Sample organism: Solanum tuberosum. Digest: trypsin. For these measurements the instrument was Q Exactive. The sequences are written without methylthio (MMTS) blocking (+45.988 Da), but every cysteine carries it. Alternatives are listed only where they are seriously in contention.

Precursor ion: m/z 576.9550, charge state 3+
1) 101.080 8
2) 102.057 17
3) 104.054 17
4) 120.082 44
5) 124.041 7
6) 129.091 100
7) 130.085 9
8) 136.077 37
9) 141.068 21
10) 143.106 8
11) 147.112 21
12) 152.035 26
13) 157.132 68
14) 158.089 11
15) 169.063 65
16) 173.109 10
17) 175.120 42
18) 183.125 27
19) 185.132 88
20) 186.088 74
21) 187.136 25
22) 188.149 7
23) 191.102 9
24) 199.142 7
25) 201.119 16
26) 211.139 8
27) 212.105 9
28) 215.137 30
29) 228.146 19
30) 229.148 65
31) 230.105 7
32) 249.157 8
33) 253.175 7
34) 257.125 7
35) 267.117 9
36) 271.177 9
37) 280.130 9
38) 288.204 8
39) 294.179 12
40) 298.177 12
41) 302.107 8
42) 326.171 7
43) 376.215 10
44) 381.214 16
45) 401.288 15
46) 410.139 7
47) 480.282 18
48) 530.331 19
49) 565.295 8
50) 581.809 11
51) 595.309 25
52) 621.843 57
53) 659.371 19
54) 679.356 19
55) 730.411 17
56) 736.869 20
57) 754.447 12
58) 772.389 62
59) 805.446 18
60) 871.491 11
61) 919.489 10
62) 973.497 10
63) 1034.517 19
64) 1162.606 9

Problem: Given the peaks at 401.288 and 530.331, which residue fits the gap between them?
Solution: The distance between the peaks is 129.043, which fits the residue mass of glutamate (E), 129.043.

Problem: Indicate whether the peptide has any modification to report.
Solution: No modification to report.

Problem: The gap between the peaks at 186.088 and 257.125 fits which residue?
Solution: The peaks are 71.037 apart, matching alanine (A) with residue mass 71.037.

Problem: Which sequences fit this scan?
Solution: {"GQADDIRNEAEELLR": "99%"}

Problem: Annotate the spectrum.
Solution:
186.088 → b2
169.063 → b2-NH3
772.389 → y13²⁺
621.843 → y10²⁺
175.120 → y1
736.869 → y12²⁺
659.371 → y5
679.356 → y11²⁺
530.331 → y4
102.057 → imm E
730.411 → y6
401.288 → y3
973.497 → y8
271.177 → y2-NH3
565.295 → y9²⁺
288.204 → y2
257.125 → b3

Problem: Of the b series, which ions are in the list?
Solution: b2 and b3.

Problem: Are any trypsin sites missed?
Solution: Missed cleavages: 1; C-terminal to R7.